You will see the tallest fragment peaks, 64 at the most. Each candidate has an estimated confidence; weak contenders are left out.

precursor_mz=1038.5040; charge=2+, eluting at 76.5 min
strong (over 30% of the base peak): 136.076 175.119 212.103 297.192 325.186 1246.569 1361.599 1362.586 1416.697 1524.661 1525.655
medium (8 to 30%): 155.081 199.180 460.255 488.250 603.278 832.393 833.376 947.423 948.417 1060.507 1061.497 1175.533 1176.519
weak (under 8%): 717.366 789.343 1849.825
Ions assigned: 136.076 immonium Y | 175.119 y1 | 199.180 a2 | 212.103 PGG internal | 325.186 IPGG internal | 488.250 PGGIY internal | 603.278 PGGIYD internal | 717.366 y5 | 832.393 y6 | 947.423 y7 | 1060.507 y8 | 1175.533 y9 | 1246.569 y10 | 1361.599 y11 | 1524.661 y12 | 1525.655 y12 iso1
Candidate: IIPGGIYDADLN(+0.98)DEWVQR at M+1 (0.90)
Mods: deamidation on N12
Chemical formula: C93H139N23O31
Calculated monoisotopic mass: 2074.0007 Da
Matched intensity: 62%
From protein: Cystatin-S (CST4, P01036)
Species: Homo sapiens
Measured neutral mass: 2074.993 Da (M+1 peak)

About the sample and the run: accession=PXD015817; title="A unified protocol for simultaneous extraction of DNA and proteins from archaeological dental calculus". The sample was taken from Homo sapiens. Experimental condition: material: archaeological dental calculus. The enzyme used for digestion was trypsin. Which instrument? Q Exactive.